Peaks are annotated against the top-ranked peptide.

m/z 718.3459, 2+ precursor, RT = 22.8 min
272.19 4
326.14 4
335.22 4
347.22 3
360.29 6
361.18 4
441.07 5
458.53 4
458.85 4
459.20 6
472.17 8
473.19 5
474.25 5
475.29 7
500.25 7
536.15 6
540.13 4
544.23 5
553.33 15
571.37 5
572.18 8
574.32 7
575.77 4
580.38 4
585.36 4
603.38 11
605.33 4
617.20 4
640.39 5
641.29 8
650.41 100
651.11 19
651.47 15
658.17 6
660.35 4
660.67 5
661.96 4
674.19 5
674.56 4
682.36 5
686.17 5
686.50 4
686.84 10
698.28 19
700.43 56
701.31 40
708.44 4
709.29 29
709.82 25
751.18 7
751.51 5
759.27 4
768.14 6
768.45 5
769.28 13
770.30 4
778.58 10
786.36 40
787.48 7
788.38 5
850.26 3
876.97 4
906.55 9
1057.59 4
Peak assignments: 272.19 is y(2); 326.14 is b(4)-H2O; 553.33 is y(5); 640.39 is b(8)-H2O; 641.29 is b(8)-NH3; 650.41 is y(6); 698.28 is b(9)-NH3; 709.29 is parent-H2O^2; 768.45 is b(10)-H2O; 769.28 is b(10)-NH3; 770.30 is b(10)-NH3 iso1; 778.58 is y(8); 786.36 is b(10); 787.48 is b(10) iso1; 906.55 is y(10)
Ranked matches:
- QSAGGEGAGAPPPSPR - 0.90
Mods: none; Elemental formula: C59H94N20O22; Explained intensity: 42%; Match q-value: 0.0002; Protein match: CRAL-TRIO domain-containing protein (AB1Y20_014233, A0AB34IG82)

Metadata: Sample: Prymnesium parvum. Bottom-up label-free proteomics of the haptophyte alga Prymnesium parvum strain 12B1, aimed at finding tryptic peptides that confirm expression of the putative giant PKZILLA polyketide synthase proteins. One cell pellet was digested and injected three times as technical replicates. Sample conditions: strain: 12B1; material: lyophilized cell pellet; extract: tryptic peptides (urea/SDS lysate). Cleavage enzyme: trypsin. The instrument in this experiment was Orbitrap Fusion; ions were fragmented by CID. Fragment tolerance: 0.5 m/z.